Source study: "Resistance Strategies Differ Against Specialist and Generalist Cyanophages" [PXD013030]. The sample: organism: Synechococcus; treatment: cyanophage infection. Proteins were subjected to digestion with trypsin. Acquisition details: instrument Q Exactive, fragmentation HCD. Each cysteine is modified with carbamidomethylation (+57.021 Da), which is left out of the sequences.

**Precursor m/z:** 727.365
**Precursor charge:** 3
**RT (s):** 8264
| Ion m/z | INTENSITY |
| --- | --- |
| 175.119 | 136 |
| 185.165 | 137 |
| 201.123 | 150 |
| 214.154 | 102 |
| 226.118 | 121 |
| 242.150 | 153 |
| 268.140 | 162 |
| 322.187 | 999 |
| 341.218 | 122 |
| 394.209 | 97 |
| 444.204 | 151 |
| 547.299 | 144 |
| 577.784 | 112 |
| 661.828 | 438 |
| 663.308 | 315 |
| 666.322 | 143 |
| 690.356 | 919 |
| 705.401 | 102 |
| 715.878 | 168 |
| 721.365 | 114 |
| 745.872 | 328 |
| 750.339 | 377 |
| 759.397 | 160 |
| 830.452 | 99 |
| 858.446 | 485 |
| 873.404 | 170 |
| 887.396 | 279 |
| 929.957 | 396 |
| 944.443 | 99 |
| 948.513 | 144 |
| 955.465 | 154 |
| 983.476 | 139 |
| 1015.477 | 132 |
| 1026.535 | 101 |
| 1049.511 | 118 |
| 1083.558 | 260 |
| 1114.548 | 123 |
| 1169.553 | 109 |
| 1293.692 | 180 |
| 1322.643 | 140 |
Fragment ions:
- 322.19: y2
- 690.36: b6
- 858.45: b8
- 661.83: y12²⁺
- 929.96: b18²⁺
- 750.34: y6
- 745.87: y14²⁺
- 663.31: y5
- 887.40: y7
- 1083.56: b11
- 1293.69: b13
- 715.88: b14²⁺
- 268.14: b2
- 759.40: b15²⁺
- 444.20: y7²⁺
- 1322.64: y12
- 175.12: y1
- 226.12: int. PAG
- 721.37: parent-H2O³⁺
- 577.78: y10²⁺
- 1026.54: b10
- 830.45: a8
- 394.21: b7²⁺
What it could be:
1. [-17.0265]-QRPLPDPAPAGPIHSPEDFR (confident, 99%)
Formula: C98H146N28O29; Calculated mass: 2179.0811 Da; Explained intensity: 74%; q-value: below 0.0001; Order not shown by the fragments: Q1-R2, P3-D6, P9-A10, P12-I13, P16-D18